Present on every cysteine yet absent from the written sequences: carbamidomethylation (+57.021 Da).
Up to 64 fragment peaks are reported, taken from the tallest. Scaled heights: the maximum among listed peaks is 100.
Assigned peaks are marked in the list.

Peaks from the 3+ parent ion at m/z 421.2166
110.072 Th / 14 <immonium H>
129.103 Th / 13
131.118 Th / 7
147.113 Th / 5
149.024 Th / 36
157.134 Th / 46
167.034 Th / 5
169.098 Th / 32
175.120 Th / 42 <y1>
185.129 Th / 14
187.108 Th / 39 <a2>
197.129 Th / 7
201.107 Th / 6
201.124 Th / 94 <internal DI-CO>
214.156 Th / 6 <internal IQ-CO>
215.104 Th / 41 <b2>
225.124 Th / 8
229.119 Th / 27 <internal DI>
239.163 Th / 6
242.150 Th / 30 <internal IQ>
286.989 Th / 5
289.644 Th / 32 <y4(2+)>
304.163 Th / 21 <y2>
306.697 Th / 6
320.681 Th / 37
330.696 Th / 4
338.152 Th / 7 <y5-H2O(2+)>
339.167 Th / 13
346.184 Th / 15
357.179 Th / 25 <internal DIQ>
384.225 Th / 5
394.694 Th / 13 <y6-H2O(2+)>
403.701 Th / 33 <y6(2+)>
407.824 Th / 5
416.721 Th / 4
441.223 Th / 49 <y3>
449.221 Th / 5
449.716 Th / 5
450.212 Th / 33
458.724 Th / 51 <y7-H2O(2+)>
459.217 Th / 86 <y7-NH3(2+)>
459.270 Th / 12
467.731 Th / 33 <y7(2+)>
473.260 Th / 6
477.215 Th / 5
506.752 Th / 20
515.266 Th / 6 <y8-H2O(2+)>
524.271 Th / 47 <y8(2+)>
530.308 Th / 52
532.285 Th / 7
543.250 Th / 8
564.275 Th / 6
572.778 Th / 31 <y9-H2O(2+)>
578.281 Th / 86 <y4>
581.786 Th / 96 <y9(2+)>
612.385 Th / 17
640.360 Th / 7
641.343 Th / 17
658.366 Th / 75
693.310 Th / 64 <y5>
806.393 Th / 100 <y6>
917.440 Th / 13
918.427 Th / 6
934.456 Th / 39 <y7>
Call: VDIQLDHHER (confidence 99%)
PTMs: none | Calculated mass: 1260.6211 Da | Bond coverage: 9 of 9 | Residues the ladder does not order: none

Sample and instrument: The origin of the sample is Homo sapiens. Fragmented using HCD.